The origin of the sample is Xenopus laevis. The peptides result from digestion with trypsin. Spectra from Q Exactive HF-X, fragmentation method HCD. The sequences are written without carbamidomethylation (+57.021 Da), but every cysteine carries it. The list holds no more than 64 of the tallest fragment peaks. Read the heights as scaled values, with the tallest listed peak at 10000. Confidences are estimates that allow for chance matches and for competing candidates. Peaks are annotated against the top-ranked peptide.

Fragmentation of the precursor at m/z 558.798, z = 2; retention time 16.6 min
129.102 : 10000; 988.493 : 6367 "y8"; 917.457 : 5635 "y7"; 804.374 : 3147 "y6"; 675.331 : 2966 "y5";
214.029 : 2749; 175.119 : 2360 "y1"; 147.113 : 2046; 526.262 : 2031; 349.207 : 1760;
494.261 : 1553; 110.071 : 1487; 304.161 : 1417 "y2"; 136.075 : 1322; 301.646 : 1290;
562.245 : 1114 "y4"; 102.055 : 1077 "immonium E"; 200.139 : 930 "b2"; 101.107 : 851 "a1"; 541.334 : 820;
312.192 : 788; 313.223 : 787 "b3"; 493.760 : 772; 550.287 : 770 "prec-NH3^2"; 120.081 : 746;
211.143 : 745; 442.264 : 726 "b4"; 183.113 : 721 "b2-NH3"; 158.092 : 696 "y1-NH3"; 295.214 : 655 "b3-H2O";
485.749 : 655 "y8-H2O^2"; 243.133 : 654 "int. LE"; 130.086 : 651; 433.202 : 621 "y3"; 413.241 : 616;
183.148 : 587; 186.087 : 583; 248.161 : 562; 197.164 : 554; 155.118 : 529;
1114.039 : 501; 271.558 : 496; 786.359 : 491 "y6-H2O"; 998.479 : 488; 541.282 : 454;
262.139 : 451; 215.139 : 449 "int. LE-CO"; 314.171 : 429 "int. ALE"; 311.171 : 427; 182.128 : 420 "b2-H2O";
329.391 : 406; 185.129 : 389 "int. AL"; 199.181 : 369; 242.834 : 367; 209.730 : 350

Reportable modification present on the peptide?
None to report.

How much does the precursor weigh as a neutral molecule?
Evaluating 2 × (m/z − 1.00728) gives 1115.581 Da.

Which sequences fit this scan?
KALELEEER
Estimated confidence: very strong
Runners-up: none in contention

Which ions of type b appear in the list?
b2, b3 and b4.

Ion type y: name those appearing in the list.
y1, y2, y3, y4, y5, y6, y7 and y8.